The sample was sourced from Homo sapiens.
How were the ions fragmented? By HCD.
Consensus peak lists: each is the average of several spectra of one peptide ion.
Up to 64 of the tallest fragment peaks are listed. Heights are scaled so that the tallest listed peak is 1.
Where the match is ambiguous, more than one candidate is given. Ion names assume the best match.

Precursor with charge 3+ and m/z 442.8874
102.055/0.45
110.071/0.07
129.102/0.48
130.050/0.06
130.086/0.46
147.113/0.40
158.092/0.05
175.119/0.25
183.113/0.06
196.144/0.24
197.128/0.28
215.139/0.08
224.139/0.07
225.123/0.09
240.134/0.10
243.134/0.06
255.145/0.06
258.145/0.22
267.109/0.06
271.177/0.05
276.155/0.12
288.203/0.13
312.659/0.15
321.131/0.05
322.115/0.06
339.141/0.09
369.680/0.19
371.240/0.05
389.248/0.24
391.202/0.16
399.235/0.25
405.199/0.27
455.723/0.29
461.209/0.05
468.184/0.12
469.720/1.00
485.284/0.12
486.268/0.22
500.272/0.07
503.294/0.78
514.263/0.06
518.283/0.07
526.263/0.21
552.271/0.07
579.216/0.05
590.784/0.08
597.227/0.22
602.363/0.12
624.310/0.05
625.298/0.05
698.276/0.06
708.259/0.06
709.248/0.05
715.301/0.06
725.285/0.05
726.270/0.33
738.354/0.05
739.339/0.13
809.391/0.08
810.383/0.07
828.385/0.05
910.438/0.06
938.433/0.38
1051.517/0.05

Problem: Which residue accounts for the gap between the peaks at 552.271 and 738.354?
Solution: Between the peaks lies a gap of 186.083, matching tryptophan (W), for which the residue mass is 186.079.

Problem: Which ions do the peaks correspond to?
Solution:
147.113	y(1)
552.271	y(4)
738.354	y(5)
369.680	y(5)^2
809.391	y(6)
405.199	y(6)^2
469.720	y(7)^2
1051.517	y(8)
526.263	y(8)^2
938.433	b(7)
129.102	y(1)-H2O
130.086	y(1)-NH3
258.145	y(2)-NH3
461.209	y(7)-NH3^2
910.438	a(7)
102.055	Imm-E
810.383	y(6)+i

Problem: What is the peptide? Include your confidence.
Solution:
1. QFLEAWYNQK (0.95)
Apparently also in the isolation window: SNHEQEVNTLR (3+), giving y(1) 175.119, y(2) 288.203, b(3) 339.141, y(3) 389.248, b(4) 468.184, y(4) 503.294, y(5) 602.363, b(6) 725.285